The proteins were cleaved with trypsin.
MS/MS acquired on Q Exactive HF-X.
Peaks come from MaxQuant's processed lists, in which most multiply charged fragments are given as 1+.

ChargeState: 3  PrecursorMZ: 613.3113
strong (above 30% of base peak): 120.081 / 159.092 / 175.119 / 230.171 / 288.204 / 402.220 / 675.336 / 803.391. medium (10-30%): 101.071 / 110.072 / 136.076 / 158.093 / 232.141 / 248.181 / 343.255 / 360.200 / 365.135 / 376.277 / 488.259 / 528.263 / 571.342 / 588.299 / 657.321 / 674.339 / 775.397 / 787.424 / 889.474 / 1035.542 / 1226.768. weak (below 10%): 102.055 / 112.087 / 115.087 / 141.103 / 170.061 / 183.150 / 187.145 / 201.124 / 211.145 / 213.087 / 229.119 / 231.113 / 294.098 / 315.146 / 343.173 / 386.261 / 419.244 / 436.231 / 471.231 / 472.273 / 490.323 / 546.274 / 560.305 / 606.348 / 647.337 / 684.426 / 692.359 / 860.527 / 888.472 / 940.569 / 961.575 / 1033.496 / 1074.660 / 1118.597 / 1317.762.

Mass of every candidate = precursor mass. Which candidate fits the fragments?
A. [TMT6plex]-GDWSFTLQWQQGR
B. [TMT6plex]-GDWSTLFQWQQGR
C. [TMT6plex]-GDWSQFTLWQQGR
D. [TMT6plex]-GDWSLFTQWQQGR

Pick C, [TMT6plex]-GDWSQFTLWQQGR.

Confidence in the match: firm
Fragment assignments:
ion	m/z
immonium Q	101.071
immonium R-NH3	112.087
immonium F	120.081
y1-NH3+	158.093
immonium W	159.092
y1+	175.119
whole tag	230.171
y2+	232.141
int(WQ)	315.146
y3-NH3+	343.173
y3+	360.200
b2+	402.220
y4-NH3+	471.231
y4+	488.259
a3+	560.305
b3+	588.299
a4+	647.337
b4-H2O+	657.321
y5+	674.339
b4+	675.336
a5+	775.397
y6+	787.424
b5+	803.391
y7+	888.472
b7-H2O+	1033.496
y8+	1035.542